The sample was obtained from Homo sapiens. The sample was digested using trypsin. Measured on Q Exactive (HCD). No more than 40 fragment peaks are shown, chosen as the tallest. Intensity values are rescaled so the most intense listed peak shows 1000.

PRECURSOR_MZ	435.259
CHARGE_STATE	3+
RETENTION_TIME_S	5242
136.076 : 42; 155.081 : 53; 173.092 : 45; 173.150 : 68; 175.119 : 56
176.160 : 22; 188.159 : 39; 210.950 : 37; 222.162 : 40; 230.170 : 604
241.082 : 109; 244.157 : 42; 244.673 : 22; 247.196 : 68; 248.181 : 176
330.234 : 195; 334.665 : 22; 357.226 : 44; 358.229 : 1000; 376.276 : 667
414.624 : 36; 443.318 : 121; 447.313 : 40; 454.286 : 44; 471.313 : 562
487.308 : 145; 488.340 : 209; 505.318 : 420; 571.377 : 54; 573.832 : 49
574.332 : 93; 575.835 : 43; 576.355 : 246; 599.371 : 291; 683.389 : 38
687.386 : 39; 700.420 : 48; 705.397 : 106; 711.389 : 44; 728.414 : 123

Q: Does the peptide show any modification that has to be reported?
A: Yes, this peptide carries a TMT 6/10/11-plex tag on the N-terminus and a TMT 6/10/11-plex tag on K7.

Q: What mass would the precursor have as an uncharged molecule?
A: Mass (neutral) 1302.755 Da, computed as (m/z − 1.00728) × 3.

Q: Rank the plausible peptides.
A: [TMT6plex]-QLQEAEK[TMT6plex], 99%

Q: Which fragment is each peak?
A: cleaved tag at 230.170, y2-H2O++ at 244.157, a1+ at 330.234, b1+ at 358.229, y1+ at 376.276, a2+ at 443.318, b2-NH3+ at 454.286, b2+ at 471.313, y2-H2O+ at 487.308, y2+ at 505.318, a3+ at 571.377, y3+ at 576.355, b3+ at 599.371, y4-H2O+ at 687.386, a4+ at 700.420, y4+ at 705.397, b4-NH3+ at 711.389, b4+ at 728.414

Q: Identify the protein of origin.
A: Laminin subunit gamma-1 (LAMC1, P11047), residues 1467 to 1473.